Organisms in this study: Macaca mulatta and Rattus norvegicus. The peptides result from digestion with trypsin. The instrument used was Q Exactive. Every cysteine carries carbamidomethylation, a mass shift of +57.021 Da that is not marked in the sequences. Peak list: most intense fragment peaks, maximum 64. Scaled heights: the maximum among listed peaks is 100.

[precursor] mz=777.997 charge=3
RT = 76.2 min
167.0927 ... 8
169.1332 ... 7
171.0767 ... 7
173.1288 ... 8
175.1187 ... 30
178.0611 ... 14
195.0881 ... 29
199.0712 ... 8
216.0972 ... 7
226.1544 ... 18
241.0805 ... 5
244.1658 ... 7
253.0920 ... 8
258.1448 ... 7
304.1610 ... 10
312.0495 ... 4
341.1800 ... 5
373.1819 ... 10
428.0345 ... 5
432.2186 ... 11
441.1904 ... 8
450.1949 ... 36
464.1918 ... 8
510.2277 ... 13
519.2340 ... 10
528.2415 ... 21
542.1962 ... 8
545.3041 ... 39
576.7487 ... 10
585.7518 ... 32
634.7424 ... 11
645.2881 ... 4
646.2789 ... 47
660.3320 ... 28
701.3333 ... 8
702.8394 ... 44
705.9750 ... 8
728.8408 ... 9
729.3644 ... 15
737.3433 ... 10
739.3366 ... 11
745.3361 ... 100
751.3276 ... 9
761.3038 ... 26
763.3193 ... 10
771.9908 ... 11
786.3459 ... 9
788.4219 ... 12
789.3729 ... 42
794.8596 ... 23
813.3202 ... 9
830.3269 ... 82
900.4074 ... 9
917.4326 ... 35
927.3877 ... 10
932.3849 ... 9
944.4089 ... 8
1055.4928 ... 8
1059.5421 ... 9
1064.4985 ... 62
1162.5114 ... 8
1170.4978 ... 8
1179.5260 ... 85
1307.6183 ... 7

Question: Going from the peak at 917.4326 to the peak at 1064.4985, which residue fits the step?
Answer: Observed difference: 147.0659. Matching residue: phenylalanine (F). Residue mass: 147.0684.

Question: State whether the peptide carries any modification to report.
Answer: Yes - phosphorylation on S8.

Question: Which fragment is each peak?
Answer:
- y1, 175.1187
- b2-H2O, 199.0712
- int. PK, 226.1544
- y2, 304.1610
- int. PKD, 341.1800
- b3, 373.1819
- y3, 432.2186
- b9-H3PO4^2+, 464.1918
- b10-H3PO4^2+, 528.2415
- y4, 545.3041
- b11-H3PO4^2+, 585.7518
- b11^2+, 634.7424
- b6, 646.2789
- y5, 660.3320
- y11^2+, 702.8394
- precursor-H3PO4^3+, 745.3361
- b7, 761.3038
- precursor-H2O^3+, 771.9908
- y12^2+, 786.3459
- y6, 789.3729
- y13-H3PO4^2+, 794.8596
- b8-H3PO4, 830.3269
- y7-NH3, 900.4074
- y7, 917.4326
- b9-H3PO4, 927.3877
- y8, 1064.4985
- b11-H3PO4, 1170.4978
- y9, 1179.5260
- y10, 1307.6183

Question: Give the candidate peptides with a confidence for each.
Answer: TDRGTDDS(ph)PKDFQEDLQER [0.99]

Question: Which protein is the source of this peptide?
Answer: Transcription elongation factor A like 6 (TCEAL6, F6V1R2, Macaca mulatta), residues 114 to 132.

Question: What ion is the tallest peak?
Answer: Identity of m/z 745.3361: precursor-H3PO4^3+ - the whole peptide after loss of phosphoric acid.

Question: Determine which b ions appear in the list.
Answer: b3, b6, b7 and b11.

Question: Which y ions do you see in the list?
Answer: y1, y2, y3, y4, y5, y6, y7, y8, y9, y10, y11 and y12.